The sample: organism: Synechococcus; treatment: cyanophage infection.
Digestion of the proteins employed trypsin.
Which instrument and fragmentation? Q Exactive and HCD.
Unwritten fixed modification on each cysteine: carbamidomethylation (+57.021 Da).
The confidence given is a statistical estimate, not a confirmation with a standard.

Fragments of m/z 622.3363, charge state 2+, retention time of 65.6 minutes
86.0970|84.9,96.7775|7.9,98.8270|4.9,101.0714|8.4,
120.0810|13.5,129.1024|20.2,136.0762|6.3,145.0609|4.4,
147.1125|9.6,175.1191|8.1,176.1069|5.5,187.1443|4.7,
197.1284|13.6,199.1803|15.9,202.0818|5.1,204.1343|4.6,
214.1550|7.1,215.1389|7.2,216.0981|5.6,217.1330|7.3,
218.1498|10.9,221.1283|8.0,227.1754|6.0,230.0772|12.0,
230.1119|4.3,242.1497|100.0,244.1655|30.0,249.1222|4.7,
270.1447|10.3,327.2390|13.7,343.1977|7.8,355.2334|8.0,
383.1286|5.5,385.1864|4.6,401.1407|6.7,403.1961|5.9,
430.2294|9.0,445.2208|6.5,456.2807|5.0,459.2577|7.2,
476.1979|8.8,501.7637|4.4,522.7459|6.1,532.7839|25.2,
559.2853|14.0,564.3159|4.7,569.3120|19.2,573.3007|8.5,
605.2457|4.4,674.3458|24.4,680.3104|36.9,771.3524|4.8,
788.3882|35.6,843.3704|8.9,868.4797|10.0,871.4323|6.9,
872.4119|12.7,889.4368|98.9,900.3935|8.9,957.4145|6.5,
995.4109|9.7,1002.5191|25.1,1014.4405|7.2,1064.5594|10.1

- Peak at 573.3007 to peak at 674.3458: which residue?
  Here the gap is 101.0451, a match for threonine (T) with its residue mass of 101.0477.

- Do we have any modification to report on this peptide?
  No, none to report.

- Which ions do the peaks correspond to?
  147.1125 y1 +K; 244.1655 y2 +P; 459.2577 y4 +SQ; 573.3007 y5 +N; 674.3458 y6 +T; 788.3882 y7 +N; 889.4368 y8 +T; 445.2208 y8^2; 1002.5191 y9 +I; 501.7637 y9^2; 242.1497 b3 +GAL; 355.2334 b4 +I; 456.2807 b5 +T; 129.1024 y1-H2O; 871.4323 y8-H2O; 872.4119 y8-NH3; 101.0714 a2; 214.1550 a3; 327.2390 a4; 187.1443 internal IT-CO; 197.1284 internal IT-H2O; 199.1803 internal LI-CO; 202.0818 internal NS; 215.1389 internal IT; 216.0981 internal TN; 227.1754 internal LI; 430.2294 internal ITNT; 86.0970 imm. L/I

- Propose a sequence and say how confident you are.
  GALITNTNSQPK - secure

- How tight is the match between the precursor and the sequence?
  Theory gives m/z 622.3357; the error is then +1.0 ppm.

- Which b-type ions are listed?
  b3, b4 and b5.

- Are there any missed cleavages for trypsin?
  There are none.

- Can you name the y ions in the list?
  y1, y2, y4, y5, y6, y7, y8 and y9.